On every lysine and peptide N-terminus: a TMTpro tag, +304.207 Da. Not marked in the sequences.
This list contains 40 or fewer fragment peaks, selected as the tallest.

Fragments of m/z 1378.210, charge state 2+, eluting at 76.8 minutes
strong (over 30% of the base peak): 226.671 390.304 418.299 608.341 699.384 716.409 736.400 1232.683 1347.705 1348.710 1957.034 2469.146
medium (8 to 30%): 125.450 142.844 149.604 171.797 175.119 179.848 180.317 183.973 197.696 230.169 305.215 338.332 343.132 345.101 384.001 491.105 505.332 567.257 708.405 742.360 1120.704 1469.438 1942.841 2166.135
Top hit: LSCQPM[Oxidation]LSLDDFQLQPPVTFR, 90%
Molecular formula: C117[13C]7H196N28[15N]2O36S2 | Monoisotopic mass: 2754.4045 Da | Matched intensity: 54% | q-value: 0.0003 | Observed mass: 2754.405 Da | Residues whose order the peaks leave open: P5-D10, F12-Q15, P16-F20
Fragment assignments: 175.119 y1+, 716.409 y6+, 1232.683 y10+, 1347.705 y11+, 418.299 b1+, 505.332 b2+, 608.341 b3+, 736.400 b4+, 699.384 y6-NH3+, 390.304 a1+, 708.405 a4+, 305.215 intact tag, 1348.710 y11+ M+1

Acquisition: The sample is from Homo sapiens. Recorded for this sample: strain: LNCaP; material: nuclear lysate. Proteins were digested with trypsin. Spectra were acquired by HCD fragmentation; the instrument was Orbitrap Exploris 480.